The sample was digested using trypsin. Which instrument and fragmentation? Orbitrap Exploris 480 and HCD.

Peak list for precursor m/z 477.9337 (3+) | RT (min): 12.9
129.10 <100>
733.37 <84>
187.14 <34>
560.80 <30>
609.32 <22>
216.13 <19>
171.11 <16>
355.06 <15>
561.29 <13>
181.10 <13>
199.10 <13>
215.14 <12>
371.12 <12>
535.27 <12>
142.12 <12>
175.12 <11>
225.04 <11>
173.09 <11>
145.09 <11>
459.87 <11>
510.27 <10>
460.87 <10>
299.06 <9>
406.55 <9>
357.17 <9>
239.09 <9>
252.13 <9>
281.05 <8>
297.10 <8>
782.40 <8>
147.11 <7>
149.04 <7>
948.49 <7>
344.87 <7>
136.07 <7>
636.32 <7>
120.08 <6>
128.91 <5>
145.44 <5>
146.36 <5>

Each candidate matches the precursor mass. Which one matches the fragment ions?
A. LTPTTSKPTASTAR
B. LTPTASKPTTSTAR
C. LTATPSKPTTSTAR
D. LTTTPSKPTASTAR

B
The counts of b and y ions that match are 5 for A, 8 for B, 6 for C and 3 for D.

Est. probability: 99%
Ions assigned: y1 175.12, a2 187.14, b2 215.14, internal PTAS 357.17, y12³⁺ 406.55, y10²⁺ 510.27, y5 535.27, y11²⁺ 560.80, y12²⁺ 609.32, y6 636.32, y7 733.37, y9 948.49